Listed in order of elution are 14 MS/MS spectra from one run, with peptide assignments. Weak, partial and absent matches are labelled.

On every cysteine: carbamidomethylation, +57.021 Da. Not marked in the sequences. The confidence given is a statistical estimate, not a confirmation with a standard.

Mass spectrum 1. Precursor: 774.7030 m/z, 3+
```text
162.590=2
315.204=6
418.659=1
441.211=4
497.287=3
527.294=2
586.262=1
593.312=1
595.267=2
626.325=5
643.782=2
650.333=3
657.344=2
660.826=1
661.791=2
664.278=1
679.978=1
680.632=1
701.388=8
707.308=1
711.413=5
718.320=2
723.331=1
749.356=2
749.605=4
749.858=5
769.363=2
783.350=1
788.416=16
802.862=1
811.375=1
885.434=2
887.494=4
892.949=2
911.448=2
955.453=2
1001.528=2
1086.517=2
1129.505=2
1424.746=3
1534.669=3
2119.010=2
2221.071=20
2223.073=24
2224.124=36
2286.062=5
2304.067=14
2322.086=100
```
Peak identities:
mz,ion
315.204,y3
441.211,b5-H2O
595.267,b12-H2O++
657.344,y13++
701.388,y7
718.320,b14++
769.363,y15++
788.416,y8
802.862,b16-NH3++
811.375,b16++
887.494,y9
911.448,b10-H3PO4
955.453,b20-H3PO4++
1001.528,y10
1534.669,b15
2119.010,y21-H2O
Peptide call: KGEGSPTKGS(+79.97)PTNNVSPTSTPAK, probability 50%; or KGEGS(+79.97)PTKGSPTNNVSPTSTPAK, probability 35%

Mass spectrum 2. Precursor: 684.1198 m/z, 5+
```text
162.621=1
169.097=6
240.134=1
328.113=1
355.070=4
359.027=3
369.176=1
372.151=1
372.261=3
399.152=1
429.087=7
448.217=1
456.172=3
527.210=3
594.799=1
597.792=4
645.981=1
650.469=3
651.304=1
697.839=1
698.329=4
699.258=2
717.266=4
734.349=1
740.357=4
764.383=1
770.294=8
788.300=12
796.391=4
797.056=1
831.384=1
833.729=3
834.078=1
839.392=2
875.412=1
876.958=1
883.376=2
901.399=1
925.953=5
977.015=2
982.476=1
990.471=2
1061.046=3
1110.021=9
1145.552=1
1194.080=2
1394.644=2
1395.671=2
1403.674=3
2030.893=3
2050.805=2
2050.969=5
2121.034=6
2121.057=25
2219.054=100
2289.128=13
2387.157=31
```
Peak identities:
mz,ion
169.097,int(PA)
240.134,int(APA)
328.113,b3-H2O
369.176,int(PAAE)
372.261,y3
399.152,b4-H2O
456.172,b5-H2O
527.210,b6-H2O
697.839,y12++
699.258,b8-H2O
717.266,b8
740.357,y21+++
770.294,b9-H2O
788.300,b9
796.391,y23+++
839.392,y24+++
876.958,y17-H3PO4++
883.376,b10-H2O
901.399,b10
925.953,y17++
977.015,y19-H3PO4++
990.471,y18++
1061.046,y21-H3PO4++
1110.021,y21++
1145.552,y22++
1194.080,y23++
1394.644,y12
2050.969,y19
2121.057,y21-H3PO4
2219.054,y21
2289.128,y23-H3PO4
2387.157,y23
Peptide call: ESEAGAGDAIEPAPAAEGEAAKPEGEATKET(+79.97)PKK, probability 70%; or ESEAGAGDAIEPAPAAEGEAAKPEGEAT(+79.97)KETPKK, probability 20%

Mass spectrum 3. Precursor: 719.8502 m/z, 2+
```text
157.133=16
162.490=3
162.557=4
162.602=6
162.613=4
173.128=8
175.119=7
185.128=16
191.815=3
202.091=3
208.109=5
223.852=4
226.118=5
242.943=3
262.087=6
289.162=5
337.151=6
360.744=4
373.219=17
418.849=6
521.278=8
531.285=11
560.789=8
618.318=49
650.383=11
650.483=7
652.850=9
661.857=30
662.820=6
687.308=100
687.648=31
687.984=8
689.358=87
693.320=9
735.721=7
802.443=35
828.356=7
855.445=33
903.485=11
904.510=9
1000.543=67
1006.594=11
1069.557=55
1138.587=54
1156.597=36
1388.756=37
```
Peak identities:
mz,ion
157.133,a2
175.119,y1
185.128,b2
373.219,y3
531.285,y5
618.318,y6
689.358,y7
802.443,y8
903.485,y9
1000.543,y10
1069.557,y11-H3PO4
1156.597,y12-H3PO4
Peptide call: LASS(+79.97)PTLASGTPTR, probability 95%
Modified residues: phosphorylation on S4
Precursor error: -0.4 ppm
Backbone bonds with an ion: 9 of 13

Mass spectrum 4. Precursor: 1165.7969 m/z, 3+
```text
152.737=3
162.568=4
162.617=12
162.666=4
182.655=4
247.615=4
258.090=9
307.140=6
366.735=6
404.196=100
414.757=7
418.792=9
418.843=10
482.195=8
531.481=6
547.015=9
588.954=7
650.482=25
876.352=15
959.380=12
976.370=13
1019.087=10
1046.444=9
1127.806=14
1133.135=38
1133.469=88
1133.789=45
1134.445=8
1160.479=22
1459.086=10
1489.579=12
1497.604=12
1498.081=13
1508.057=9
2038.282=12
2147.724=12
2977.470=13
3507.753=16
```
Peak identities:
mz,ion
307.140,y2
404.196,y3
482.195,b4
876.352,y15-H3PO4++
959.380,b8
976.370,y17-H3PO4++
1133.135,prec-H3PO4+++
1133.469,prec-H3PO4+++ isotope
1497.604,y12
Peptide call: SEQHTDNFSLSTVAEGS(+79.97)QANDCTCKEDPCK, probability 35%; or SEQHTDNFSLSTVAEGSQANDCT(+79.97)CKEDPCK, probability 20%

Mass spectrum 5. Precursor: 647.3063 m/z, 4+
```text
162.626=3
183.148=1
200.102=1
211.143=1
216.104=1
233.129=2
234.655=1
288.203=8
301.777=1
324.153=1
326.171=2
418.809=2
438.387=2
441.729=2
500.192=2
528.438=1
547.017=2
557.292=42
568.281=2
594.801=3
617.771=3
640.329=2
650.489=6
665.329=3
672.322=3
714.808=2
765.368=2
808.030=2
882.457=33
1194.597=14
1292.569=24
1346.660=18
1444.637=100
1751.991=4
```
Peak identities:
mz,ion
183.148,a2
211.143,b2
324.153,int(PPE)
326.171,int(PLD)
441.729,y8++
557.292,y5
568.281,b11-H3PO4++
672.322,y6
882.457,y8
1346.660,b13-H3PO4
1444.637,b13
Peptide call: IPHPQSAPSHT(+79.97)PNPYPLDPPESK, probability 40%; or IPHPQS(+79.97)APSHTPNPYPLDPPESK, probability 25%; or IPHPQSAPS(+79.97)HTPNPYPLDPPESK, probability 20%

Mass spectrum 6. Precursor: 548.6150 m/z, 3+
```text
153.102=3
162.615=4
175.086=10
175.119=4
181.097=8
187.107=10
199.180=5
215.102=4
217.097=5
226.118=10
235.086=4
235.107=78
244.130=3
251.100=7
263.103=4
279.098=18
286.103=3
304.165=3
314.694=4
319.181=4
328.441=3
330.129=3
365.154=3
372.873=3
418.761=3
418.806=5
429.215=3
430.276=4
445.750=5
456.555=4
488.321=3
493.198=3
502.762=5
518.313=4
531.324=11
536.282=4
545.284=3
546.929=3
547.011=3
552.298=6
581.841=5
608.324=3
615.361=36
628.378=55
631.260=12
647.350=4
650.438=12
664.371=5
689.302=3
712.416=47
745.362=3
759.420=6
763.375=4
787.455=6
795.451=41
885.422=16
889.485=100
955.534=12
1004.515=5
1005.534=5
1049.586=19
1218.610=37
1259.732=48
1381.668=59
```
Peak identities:
mz,ion
175.119,y1
199.180,a2
314.694,y6++
430.276,y4
531.324,y5
628.378,y6
689.302,b6
759.420,y7
885.422,b8
955.534,y9
Peptide call: IITGHS(+79.97)PVMPTAALR, probability 75%; or IIT(+79.97)GHSPVMPTAALR, probability 15%

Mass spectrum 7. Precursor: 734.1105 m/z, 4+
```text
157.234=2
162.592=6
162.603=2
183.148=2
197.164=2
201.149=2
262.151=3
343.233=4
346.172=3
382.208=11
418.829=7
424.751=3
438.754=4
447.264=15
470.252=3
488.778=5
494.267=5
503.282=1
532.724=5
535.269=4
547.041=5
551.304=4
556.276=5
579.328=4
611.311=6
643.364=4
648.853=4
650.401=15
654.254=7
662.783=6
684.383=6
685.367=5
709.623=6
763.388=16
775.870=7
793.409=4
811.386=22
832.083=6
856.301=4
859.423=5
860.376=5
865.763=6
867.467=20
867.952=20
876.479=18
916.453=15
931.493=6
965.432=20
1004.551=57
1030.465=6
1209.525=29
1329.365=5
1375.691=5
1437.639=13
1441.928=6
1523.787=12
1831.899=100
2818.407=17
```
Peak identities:
mz,ion
262.151,y2
343.233,b3
382.208,b7++
438.754,b8++
494.267,b9-NH3++
551.304,b10++
643.364,b12++
654.254,y10++
662.783,y11-H3PO4++
709.623,prec-H3PO4++++
775.870,y13-H3PO4++
811.386,y14-H3PO4++
860.376,y14++
876.479,b8
916.453,y16-H3PO4++
965.432,y16++
1004.551,b9
1209.525,y10-H3PO4
1437.639,y12-H3PO4
1831.899,y16-H3PO4
Peptide call: KLTPGHELQPLALIDARPCS(+79.97)RAS(+79.97)SR, probability 65%; or KLTPGHELQPLALIDARPCS(+79.97)RASS(+79.97)R, probability 10%; or KLTPGHELQPLALIDARPCSRAS(+79.97)S(+79.97)R, probability 10%

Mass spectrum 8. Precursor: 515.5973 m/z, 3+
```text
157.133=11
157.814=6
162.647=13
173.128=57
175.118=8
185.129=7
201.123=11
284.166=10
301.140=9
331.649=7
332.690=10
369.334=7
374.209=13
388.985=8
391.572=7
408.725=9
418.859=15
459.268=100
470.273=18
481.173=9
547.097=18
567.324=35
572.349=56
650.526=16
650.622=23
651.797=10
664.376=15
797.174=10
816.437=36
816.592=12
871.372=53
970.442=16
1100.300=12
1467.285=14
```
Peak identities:
mz,ion
173.128,a2
175.118,y1
201.123,b2
284.166,y5++
332.690,y6++
374.209,y7-H3PO4++
470.273,y4
567.324,y5
664.376,y6
Peptide call: SLALLDST(+79.97)PPPTPR, probability 85%; or SLALLDS(+79.97)TPPPTPR, probability 5%
Modified residues: phosphorylation on T8
Precursor error: +3.5 ppm
Backbone bonds with an ion: 5 of 13

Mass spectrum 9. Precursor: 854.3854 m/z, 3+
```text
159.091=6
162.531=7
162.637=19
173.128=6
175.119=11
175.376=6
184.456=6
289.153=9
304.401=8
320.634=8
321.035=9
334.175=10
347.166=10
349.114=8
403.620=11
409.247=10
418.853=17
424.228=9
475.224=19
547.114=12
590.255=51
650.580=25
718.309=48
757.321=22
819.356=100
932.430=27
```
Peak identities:
mz,ion
175.119,y1
334.175,b3
347.166,y3
475.224,y4
590.255,y5
718.309,y6
819.356,y7
Peptide call: GLYAGATVLSS(+79.97)PSSEELTQDQGDR, probability 45%; or GLYAGATVLSSPSS(+79.97)EELTQDQGDR, probability 15%; or GLYAGATVLS(+79.97)SPSSEELTQDQGDR, probability 10%; or GLYAGATVLSSPS(+79.97)SEELTQDQGDR, probability 10%

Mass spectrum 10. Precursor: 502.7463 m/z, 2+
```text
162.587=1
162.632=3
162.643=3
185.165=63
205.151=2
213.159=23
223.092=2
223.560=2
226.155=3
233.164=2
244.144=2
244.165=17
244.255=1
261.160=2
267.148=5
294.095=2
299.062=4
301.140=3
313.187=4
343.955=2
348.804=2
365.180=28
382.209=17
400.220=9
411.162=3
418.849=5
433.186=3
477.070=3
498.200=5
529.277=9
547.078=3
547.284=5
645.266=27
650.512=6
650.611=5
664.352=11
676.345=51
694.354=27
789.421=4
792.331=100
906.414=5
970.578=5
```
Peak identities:
mz,ion
185.165,a2
213.159,b2
226.155,y2-H2O
233.164,int(LF-CO)
244.165,y2
261.160,int(LF)
313.187,y3-H3PO4
400.220,y4-H3PO4
411.162,y3
498.200,y4
547.284,y5-H3PO4
645.266,y5
694.354,y6-H3PO4
792.331,y6
Peptide call: VLFFSS(+79.97)PK, probability 98%
Modified residues: phosphorylation on S6
Precursor error: +0.1 ppm
Backbone bonds with an ion: 5 of 7

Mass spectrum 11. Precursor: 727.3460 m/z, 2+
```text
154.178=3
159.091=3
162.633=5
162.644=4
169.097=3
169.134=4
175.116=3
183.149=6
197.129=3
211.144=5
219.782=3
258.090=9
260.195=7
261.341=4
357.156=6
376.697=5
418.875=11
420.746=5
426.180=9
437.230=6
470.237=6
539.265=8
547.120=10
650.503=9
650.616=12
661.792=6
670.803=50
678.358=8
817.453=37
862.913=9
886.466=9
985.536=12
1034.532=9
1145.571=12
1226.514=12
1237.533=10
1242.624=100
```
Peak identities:
mz,ion
183.149,a2
211.144,b2
258.090,int(PC)
260.195,y2
357.156,int(PCV)
470.237,b4
539.265,b5-H3PO4
661.792,y11-H2O++
670.803,y11++
678.358,prec-H3PO4++
817.453,y7
886.466,y8-H3PO4
985.536,y9-H3PO4
1145.571,y10-H3PO4
1226.514,y10-NH3
1242.624,y11-H3PO4
Peptide call: IPCVS(+79.97)PETVMLK, probability 99%
Modified residues: phosphorylation on S5
Precursor error: +1.1 ppm
Backbone bonds with an ion: 5 of 11

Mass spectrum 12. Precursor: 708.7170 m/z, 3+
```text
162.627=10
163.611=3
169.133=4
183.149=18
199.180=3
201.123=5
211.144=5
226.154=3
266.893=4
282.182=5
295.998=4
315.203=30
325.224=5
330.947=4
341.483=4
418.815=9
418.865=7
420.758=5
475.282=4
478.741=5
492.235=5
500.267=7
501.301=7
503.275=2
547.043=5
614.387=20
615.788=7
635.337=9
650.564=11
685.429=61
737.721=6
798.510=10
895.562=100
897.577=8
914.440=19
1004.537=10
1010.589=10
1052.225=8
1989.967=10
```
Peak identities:
mz,ion
169.133,a2
183.149,int(PL-CO)
201.123,y2-NH3
211.144,int(PL)
226.154,int(PK)
282.182,int(PIA)
315.203,y3
325.224,b3
501.301,y5
614.387,y6
685.429,y7
798.510,y8
895.562,y9
914.440,b8
1010.589,y10
Peptide call: VPKS(+79.97)PPLDISDPIAISVPAK, probability 90%
Modified residues: phosphorylation on S4
Precursor error: +0.6 ppm
Backbone bonds with an ion: 9 of 19

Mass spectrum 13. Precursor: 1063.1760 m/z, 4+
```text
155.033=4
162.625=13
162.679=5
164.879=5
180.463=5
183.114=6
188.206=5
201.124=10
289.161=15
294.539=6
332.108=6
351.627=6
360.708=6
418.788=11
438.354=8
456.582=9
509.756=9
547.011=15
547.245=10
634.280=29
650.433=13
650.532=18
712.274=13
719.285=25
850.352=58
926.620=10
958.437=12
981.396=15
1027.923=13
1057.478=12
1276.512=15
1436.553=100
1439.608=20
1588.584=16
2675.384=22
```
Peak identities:
mz,ion
201.124,a2
289.161,y3
332.108,int(SDE)
547.245,y5
634.280,y6
850.352,y8
958.437,b9
981.396,y9
1436.553,y13
Peptide call: EVTSDESLPYFSHGQDS(+79.97)QEYFVSTPEDNMSESEEGGR, probability 10%; or EVTSDESLPYFS(+79.97)HGQDSQEYFVSTPEDNMSESEEGGR, probability 10%; or EVTS(+79.97)DESLPYFSHGQDSQEYFVSTPEDNMSESEEGGR, probability 10%; or EVTSDES(+79.97)LPYFSHGQDSQEYFVSTPEDNMSESEEGGR, probability 10%

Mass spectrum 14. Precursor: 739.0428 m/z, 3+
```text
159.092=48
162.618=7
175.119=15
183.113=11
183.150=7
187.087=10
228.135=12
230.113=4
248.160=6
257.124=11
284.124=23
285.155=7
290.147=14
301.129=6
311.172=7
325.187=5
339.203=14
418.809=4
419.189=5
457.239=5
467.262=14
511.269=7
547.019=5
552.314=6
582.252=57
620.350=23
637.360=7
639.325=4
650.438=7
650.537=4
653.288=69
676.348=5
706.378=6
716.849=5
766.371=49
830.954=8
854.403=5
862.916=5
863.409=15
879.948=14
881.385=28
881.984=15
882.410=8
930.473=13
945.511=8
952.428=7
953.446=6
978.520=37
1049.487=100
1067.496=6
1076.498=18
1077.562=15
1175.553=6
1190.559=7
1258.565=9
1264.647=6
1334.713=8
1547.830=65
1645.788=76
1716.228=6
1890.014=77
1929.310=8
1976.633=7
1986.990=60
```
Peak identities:
mz,ion
159.092,imm(W)
228.135,b3
230.113,int(GAT)
248.160,y2
285.155,b4
457.239,b6
552.314,b7-H2O
637.360,y5
706.378,prec-H3PO4+++
716.849,y12++
766.371,y13++
830.954,y16-H3PO4++
854.403,b18-H2O++
863.409,b18++
879.948,y16++
930.473,y17++
945.511,y19-H3PO4++
978.520,y9-H3PO4
1076.498,y9
1175.553,y10
1334.713,y12-H3PO4
1547.830,y15-H3PO4
1645.788,y15
1890.014,y19-H3PO4
Peptide call: GAVGATLGGVAWVGS(+79.97)KSFELTK, probability 65%; or GAVGATLGGVAWVGSKS(+79.97)FELTK, probability 30%

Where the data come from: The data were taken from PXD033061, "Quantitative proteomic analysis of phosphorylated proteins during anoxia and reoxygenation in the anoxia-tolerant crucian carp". The sample under study is from Carassius carassius. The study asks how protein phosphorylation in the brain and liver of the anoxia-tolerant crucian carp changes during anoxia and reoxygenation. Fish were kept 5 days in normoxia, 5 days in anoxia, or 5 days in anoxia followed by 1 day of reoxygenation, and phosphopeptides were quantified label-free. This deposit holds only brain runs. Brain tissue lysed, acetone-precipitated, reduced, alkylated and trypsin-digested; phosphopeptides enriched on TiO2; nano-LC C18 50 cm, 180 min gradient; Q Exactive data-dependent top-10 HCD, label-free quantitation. Sample conditions: material: brain; extract: phosphopeptides (TiO2 enrichment). Cleaved with trypsin. Analysis was carried out on Q Exactive.